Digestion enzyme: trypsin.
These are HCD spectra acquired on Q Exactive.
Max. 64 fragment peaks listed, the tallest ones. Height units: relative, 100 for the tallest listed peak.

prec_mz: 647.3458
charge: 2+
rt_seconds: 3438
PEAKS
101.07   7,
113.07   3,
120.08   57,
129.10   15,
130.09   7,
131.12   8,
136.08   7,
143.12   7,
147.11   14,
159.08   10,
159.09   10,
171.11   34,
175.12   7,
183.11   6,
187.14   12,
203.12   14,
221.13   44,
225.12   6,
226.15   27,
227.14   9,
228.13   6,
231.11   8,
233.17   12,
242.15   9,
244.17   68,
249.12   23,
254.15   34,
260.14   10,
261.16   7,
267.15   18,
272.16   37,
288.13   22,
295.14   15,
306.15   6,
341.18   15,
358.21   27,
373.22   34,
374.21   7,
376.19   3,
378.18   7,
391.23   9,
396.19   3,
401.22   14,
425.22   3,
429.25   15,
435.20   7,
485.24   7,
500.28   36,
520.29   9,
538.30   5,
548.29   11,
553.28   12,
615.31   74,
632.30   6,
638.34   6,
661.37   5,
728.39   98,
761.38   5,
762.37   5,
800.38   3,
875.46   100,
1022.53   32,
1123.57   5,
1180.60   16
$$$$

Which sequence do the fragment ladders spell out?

The precursor appears at m/z 647.3458 with charge 2+; its neutral mass is 1292.677 Da.

y series read C-terminus first; origin at water plus a proton (19.018):
y1 147.11: +128.09 = K
y2 244.17: +97.06 = P
y3 358.21: +114.04 = N
y4 429.25: +71.04 = A
y5 500.28: +71.03 = A
y6 615.31: +115.03 = D
y7 728.39: +113.08 = L/I
y8 875.46: +147.07 = F
y9 1022.53: +147.07 = F
y10 1123.57: +101.04 = T
y11 1180.60: +57.03 = G
Intact peptide (MH+) less the final y ion: 113.08 = L/I

b series, read from the N-terminus, starting from a proton (1.007):
b2 171.11: +170.10 = a gap (could be A + V, or G + L/I, in either order)
b3 272.16: +101.05 = T

With a calculated mass of 1292.676 Da, LGTFFLDAANPK is the matched peptide. These steps cannot tell L from I.

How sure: 99%
Fragment matches: 120.08 is immonium F; 129.10 is y1-H2O; 130.09 is y1-NH3; 143.12 is a2; 147.11 is y1; 159.08 is GT internal; 171.11 is b2; 221.13 is TF-CO internal; 226.15 is y2-H2O; 227.14 is y2-NH3; 231.11 is TF-H2O internal; 233.17 is FL-CO internal; 244.17 is y2; 249.12 is TF internal; 254.15 is b3-H2O; 261.16 is FL internal; 267.15 is FF-CO internal; 272.16 is b3; 288.13 is GTF-H2O internal; 295.14 is FF internal; 306.15 is GTF internal; 341.18 is y3-NH3; 358.21 is y3; 376.19 is FLD internal; 378.18 is TFF-H2O internal; 396.19 is TFF internal; 401.22 is b4-H2O; 429.25 is y4; 500.28 is y5; 548.29 is b5-H2O; 553.28 is y10-H2O++; 615.31 is y6; 638.34 is precursor-H2O++; 661.37 is b6-H2O; 728.39 is y7; 875.46 is y8; 1022.53 is y9; 1123.57 is y10; 1180.60 is y11